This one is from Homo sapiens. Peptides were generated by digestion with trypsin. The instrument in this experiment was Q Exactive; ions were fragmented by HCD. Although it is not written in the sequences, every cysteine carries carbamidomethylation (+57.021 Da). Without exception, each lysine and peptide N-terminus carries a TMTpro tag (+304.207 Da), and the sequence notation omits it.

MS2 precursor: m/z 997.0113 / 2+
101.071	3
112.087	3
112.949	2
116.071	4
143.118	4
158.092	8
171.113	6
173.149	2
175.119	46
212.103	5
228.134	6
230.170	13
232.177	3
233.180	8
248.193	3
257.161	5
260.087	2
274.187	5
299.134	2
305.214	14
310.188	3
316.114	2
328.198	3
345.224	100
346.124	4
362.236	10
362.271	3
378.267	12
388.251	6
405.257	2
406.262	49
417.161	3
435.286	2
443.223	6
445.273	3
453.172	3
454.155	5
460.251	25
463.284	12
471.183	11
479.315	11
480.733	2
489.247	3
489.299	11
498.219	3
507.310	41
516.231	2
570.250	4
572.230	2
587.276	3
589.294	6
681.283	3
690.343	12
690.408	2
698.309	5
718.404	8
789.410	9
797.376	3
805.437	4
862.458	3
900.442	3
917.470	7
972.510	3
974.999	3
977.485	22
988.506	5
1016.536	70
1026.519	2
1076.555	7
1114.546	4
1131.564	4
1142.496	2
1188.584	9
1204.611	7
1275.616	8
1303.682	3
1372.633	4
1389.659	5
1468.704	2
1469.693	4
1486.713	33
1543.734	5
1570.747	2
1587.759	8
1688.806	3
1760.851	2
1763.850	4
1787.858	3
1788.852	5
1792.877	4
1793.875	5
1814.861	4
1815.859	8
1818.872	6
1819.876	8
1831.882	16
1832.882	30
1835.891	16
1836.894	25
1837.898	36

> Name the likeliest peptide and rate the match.
1. TTPNSGDVQVTEDAVR [0.99]

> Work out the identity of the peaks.
345.224 is y3, 1016.536 is y9, 406.262 is b1, 175.119 is y1, 507.310 is b2, 1486.713 is y14, 460.251 is y4, 977.485 is b7, 305.214 is intact tag, 690.343 is y6, 378.267 is a1, 471.183 is internal-PNSGD, 489.299 is b2-H2O, 479.315 is a2, 789.410 is y7, 1188.584 is y11, 1275.616 is y12, 1587.759 is y15, 718.404 is b4, 158.092 is y1-NH3, 1076.555 is b8, 917.470 is y8, 1204.611 is b9, 228.134 is internal-VQ, 443.223 is y4-NH3, 589.294 is y5, 171.113 is internal-AV, 257.161 is y2-NH3, 1389.659 is y13, 274.187 is y2, 988.506 is precursor-NH3 2+, 212.103 is internal-PN, 570.250 is internal-PNSGDV, 1131.564 is y10, 346.124 is internal-TED, 143.118 is internal-AV-CO, 1469.693 is y14-NH3, 805.437 is b5, 1372.633 is y13-NH3, 1114.546 is y10-NH3, 900.442 is y8-NH3, 112.087 is imm(R-NH3), 328.198 is y3-NH3, 417.161 is internal-TEDA, 862.458 is b6, 1303.682 is b10, 101.071 is imm(Q), 690.408 is a4, 299.134 is internal-PNS, 316.114 is internal-EDA, 260.087 is internal-SGD, 1570.747 is y15-NH3, 1468.704 is y14-H2O